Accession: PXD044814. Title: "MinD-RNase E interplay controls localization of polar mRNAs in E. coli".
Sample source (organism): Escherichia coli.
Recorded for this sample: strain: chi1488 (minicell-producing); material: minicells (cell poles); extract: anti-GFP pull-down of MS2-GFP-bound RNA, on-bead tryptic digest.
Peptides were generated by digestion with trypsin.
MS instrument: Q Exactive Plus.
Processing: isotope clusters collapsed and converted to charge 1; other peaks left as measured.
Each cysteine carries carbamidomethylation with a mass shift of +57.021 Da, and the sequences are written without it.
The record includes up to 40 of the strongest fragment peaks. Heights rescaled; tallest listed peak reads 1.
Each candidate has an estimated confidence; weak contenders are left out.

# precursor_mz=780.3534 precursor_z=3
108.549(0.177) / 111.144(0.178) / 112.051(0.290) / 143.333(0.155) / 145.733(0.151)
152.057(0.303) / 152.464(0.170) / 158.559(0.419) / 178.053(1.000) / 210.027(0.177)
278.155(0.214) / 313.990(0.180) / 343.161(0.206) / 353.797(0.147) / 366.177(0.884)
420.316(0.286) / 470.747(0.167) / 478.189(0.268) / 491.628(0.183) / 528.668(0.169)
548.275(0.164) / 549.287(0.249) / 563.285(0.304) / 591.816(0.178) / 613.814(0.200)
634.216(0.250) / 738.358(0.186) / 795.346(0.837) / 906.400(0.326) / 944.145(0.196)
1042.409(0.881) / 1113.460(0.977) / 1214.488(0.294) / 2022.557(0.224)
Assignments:
m/z 278.155: y2
m/z 548.275: y5
m/z 795.346: y7
m/z 478.189: y8++
m/z 1042.409: y9
m/z 1113.460: y10
m/z 1214.488: y11
m/z 366.177: b3
m/z 563.285: b9++
m/z 613.814: b10++
Best match: DIHPKYEEITASCSCGNVMK - 0.90
Modifications: only the fixed ones | Bond coverage: 8 of 19